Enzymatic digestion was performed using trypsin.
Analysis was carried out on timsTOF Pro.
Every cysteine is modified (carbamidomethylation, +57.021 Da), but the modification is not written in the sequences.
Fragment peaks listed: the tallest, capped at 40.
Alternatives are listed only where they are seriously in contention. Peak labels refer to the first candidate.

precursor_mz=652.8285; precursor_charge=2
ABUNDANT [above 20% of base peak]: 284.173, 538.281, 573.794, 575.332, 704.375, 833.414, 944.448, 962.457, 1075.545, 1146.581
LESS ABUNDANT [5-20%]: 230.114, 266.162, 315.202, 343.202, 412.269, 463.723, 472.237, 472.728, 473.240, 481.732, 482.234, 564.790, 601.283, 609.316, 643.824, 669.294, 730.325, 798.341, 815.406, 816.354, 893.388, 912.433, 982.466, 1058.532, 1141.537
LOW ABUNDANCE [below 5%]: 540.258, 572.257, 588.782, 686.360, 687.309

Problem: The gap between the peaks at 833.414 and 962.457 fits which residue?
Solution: The interval measures 129.043 and matches glutamate (E), residue mass 129.043.

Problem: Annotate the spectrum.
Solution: 962.46: y7; 833.41: y6; 573.79: y9++; 538.28: y8++; 1075.55: y8; 284.17: y2; 704.38: y5; 944.45: y7-H2O; 575.33: y4; 1146.58: y9; 643.82: precursor-H2O++; 230.11: b3; 266.16: y2-H2O; 343.20: b4; 815.41: y6-H2O; 609.32: y10++; 412.27: y3; 564.79: y9-H2O++; 730.33: b7; 315.20: a4; 893.39: b8; 1058.53: y8-NH3; 472.24: b5; 472.73: y7-H2O++; 481.73: y7++; 601.28: b6; 686.36: y5-H2O

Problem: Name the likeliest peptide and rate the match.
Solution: SAAIEEEYKHK
Reliability: 0.99

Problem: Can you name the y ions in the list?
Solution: y2, y3, y4, y5, y6, y7, y8, y9 and y10.

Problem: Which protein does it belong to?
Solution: Fibronectin type-III domain-containing protein (OKA104_LOCUS29555, A0A814T5X0, Adineta steineri), residues 698 to 708 (shared; other genes: 8).